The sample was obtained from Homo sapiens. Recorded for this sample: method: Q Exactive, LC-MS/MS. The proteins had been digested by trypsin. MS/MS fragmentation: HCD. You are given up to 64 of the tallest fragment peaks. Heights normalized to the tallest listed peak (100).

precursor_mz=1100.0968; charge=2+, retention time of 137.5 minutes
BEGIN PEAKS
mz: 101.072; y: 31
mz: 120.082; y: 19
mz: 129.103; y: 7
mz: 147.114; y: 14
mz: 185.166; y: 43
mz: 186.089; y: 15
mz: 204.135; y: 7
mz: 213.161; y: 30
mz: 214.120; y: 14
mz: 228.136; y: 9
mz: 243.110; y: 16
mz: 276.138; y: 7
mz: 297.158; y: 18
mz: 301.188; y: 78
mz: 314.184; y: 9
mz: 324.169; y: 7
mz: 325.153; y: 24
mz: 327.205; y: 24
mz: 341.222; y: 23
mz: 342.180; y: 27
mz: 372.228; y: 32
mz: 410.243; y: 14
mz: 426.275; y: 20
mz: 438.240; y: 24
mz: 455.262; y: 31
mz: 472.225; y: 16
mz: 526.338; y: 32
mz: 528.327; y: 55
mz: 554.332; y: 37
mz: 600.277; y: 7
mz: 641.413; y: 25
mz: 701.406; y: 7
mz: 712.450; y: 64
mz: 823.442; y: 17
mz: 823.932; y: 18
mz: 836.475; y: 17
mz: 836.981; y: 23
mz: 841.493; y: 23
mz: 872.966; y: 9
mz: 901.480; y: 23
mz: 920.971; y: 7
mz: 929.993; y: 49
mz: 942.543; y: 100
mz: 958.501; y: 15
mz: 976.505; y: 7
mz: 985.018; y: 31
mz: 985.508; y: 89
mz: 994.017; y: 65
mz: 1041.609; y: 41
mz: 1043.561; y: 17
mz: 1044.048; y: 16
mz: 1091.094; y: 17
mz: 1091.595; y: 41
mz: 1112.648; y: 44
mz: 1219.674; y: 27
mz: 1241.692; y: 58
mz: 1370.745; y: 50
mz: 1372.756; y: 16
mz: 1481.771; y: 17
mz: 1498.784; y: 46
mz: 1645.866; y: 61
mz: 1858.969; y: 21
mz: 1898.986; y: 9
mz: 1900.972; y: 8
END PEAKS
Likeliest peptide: LVQGGVFQEEAVTEALRAPGK (prob. 0.99)
Mods: none | Precursor mass error: +4.3 ppm | Neutral mass: 2198.179 Da | Residues the ladder does not order: none
Labelled peaks: imm(Q) (101.072) | imm(F) (120.082) | y1-H2O (129.103) | y1 (147.114) | a2 (185.166) | internal-QG (186.089) | y2 (204.135) | b2 (213.161) | internal-GGV (214.120) | internal-VQ (228.136) | internal-QGG (243.110) | internal-FQ (276.138) | y3 (301.188) | b3 (341.222) | internal-VQGG (342.180) | y4 (372.228) | b5-NH3 (438.240) | b5 (455.262) | a6 (526.338) | y5 (528.327) | b6 (554.332) | y6 (641.413) | b7 (701.406) | y7 (712.450) | y15 2+ (823.442) | y8 (841.493) | y16 2+ (872.966) | y17 2+ (901.480) | y18 2+ (929.993) | y9 (942.543) | b9 (958.501) | y19-H2O 2+ (985.018) | y19-NH3 2+ (985.508) | y19 2+ (994.017) | y10 (1041.609) | y20 2+ (1043.561) | p-H2O 2+ (1091.094) | p-NH3 2+ (1091.595) | y11 (1112.648) | y12 (1241.692) | y13 (1370.745) | y14-NH3 (1481.771) | y14 (1498.784) | y15 (1645.866) | y18 (1858.969) | b18 (1898.986)